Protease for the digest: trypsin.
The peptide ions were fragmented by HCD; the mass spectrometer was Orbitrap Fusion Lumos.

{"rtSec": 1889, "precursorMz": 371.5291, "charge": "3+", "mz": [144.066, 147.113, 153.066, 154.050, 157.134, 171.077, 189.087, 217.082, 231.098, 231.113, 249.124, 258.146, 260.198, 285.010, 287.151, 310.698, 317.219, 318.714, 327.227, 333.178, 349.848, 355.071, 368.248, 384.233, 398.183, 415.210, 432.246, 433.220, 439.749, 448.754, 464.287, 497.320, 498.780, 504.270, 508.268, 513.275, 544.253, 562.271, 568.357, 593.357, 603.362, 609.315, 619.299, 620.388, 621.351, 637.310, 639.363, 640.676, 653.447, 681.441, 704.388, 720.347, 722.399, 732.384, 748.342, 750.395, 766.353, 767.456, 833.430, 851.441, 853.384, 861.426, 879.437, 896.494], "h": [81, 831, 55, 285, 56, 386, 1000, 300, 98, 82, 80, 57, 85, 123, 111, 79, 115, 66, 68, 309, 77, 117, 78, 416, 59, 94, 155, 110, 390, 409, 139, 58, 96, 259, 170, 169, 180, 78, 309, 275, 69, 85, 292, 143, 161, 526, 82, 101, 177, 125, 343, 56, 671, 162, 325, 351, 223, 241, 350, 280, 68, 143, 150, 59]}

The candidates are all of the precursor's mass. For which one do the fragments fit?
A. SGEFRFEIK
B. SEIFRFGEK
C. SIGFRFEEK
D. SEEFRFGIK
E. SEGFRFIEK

D.

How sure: high
Fragment annotation:
147.113: y1
260.198: y2
317.219: y3
464.287: y4
620.388: y5
310.698: y5^2
767.456: y6
384.233: y6^2
896.494: y7
448.754: y7^2
513.275: y8^2
217.082: b2
853.384: b7
603.362: y5-NH3
439.749: y7-H2O^2
504.270: y8-H2O^2
189.087: a2
415.210: int(EFR-H2O)
433.220: int(EFR)
508.268: int(FRFG)